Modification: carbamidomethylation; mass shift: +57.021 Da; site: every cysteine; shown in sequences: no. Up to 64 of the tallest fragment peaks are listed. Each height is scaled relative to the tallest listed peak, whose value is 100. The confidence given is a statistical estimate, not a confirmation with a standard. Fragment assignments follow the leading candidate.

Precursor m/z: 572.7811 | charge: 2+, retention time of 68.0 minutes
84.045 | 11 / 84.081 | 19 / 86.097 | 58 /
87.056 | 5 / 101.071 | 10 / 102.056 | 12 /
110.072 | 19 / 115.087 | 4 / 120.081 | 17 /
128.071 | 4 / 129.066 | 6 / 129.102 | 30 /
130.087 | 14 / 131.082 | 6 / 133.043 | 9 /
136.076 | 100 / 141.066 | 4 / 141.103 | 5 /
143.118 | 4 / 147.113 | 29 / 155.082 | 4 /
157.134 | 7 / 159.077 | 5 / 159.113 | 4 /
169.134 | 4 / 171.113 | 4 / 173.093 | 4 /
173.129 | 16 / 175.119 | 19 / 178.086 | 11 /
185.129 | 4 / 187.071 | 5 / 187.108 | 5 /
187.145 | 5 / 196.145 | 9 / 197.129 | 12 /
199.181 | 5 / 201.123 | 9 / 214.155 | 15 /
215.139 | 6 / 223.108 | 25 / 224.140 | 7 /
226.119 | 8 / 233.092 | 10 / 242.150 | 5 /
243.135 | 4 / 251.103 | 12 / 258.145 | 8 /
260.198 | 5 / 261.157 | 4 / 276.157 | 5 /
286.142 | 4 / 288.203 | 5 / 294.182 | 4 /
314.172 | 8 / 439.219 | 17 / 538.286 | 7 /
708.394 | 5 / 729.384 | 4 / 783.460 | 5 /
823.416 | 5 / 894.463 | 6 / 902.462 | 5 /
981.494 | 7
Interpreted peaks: 147.113 -> y1 +K, 276.157 -> y2 +E, 439.219 -> y3 +Y, 538.286 -> y4 +V, 708.394 -> y6 +GL, 823.416 -> y7 +D, 894.463 -> y8 +A, 981.494 -> y9 +S, 251.103 -> b2 +YS, 129.102 -> y1-H2O, 130.087 -> y1-NH3, 258.145 -> y2-H2O, 233.092 -> b2-H2O, 223.108 -> a2, 131.082 -> int SA-CO, 141.066 -> int SA-H2O, 143.118 -> int GL-CO, 159.077 -> int SA, 171.113 -> int GL, 187.071 -> int AD, 286.142 -> int DGL, 84.045 -> imm(E-H2O), 84.081 -> imm(K-NH3), 86.097 -> imm(L/I), 102.056 -> imm(E), 136.076 -> imm(Y)
Best match: YSADGLVYEK
How sure: 0.99
Modified residues: none
Backbone bonds with an ion: 8 of 9
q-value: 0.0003
Taxon: Caenorhabditis elegans

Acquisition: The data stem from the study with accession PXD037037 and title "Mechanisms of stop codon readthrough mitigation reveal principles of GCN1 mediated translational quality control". Organisms in this study: Caenorhabditis elegans and Homo sapiens. Digestion enzyme: trypsin. Instrument used: Q Exactive HF. Fragmentation used: HCD.